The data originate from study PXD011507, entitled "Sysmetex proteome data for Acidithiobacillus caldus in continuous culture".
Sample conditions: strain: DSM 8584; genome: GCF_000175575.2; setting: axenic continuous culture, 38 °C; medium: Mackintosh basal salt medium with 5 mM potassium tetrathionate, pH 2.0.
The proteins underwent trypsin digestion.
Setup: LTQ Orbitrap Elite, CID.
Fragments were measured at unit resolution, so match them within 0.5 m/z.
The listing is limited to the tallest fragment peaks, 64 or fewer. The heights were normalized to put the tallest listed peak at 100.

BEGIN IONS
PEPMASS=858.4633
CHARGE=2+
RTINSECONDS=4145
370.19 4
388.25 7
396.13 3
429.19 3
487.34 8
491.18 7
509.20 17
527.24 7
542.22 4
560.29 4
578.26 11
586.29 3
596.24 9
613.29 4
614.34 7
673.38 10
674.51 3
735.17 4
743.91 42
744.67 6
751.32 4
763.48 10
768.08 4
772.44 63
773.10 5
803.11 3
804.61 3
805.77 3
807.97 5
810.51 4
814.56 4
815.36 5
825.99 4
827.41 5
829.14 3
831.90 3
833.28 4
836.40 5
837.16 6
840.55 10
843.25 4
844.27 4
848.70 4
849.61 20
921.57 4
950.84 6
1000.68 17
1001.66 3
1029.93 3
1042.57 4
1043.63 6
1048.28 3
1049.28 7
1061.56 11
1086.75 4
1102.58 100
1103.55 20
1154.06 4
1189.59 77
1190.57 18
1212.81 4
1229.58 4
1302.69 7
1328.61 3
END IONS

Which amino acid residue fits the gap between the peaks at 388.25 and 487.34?
The spacing comes out at 99.09. That corresponds to valine (V), residue mass 99.07.

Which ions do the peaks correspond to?
y3 +QLK 388.25
y4 +V 487.34
y5 +W 673.38
y9 1102.58
y10 +S 1189.59
y11 +L 1302.69
y13^2 +PS 743.91
y14^2 +G 772.44
y15^2 +A 807.97
b6 527.24
b7 +S 614.34
b11 1043.63
b12 +W 1229.58
b13 +V 1328.61
y3-H2O 370.19
y14-H2O^2 763.48
b5-H2O 396.13
b6-H2O 509.20
b7-H2O 596.24
a7 586.29
y7-H2O or b9-H2O 840.55
prec-H2O^2 849.61
y5 M+1 674.51
y9 M+1 1103.55
y10 M+1 1190.57

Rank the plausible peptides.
{"TAGPSLSPFNAWVQLK": 0.99}